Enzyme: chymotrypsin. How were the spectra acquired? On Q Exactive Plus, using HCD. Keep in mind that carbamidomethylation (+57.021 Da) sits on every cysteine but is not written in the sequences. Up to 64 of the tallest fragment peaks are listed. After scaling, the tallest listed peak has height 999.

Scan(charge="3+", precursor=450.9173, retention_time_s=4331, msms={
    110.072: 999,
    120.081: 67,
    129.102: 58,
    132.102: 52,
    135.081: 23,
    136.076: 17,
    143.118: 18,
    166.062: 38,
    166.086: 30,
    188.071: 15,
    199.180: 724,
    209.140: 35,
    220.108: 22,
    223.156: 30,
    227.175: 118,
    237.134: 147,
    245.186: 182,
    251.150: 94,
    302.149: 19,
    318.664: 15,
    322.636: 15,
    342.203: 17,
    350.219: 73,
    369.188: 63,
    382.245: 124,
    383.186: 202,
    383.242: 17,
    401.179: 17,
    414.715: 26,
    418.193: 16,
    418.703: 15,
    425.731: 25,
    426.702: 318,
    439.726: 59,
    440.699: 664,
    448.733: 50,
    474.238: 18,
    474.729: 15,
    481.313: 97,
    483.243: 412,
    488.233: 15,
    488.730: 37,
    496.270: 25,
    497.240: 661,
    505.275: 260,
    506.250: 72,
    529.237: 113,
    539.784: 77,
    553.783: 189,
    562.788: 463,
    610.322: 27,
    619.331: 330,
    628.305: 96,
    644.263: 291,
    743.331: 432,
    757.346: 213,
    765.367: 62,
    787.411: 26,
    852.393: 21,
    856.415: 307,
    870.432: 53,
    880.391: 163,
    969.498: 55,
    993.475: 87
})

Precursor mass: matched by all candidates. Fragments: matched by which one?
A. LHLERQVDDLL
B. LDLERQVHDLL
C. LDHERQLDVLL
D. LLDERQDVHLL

D: LLDERQDVHLL. Matching b and y ions: 7 for A, 8 for B, 5 for C and 13 for D.

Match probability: 0.99
Fragment matches: y(1) 132.102, y(2) 245.186, y(3) 382.245, y(4) 481.313, y(8)++ 505.275, y(9)++ 562.788, y(10)++ 619.331, b(2) 227.175, b(3) 342.203, b(7) 870.432, b(8) 969.498, b(9)++ 553.783, b(10)++ 610.322, y(8)-H2O++ 496.270, a(2) 199.180, int VH-CO 209.140, int HL-CO 223.156, int VH 237.134, int HL 251.150, int VHL 350.219, int DER 401.179, int DERQ 529.237, imm. H 110.072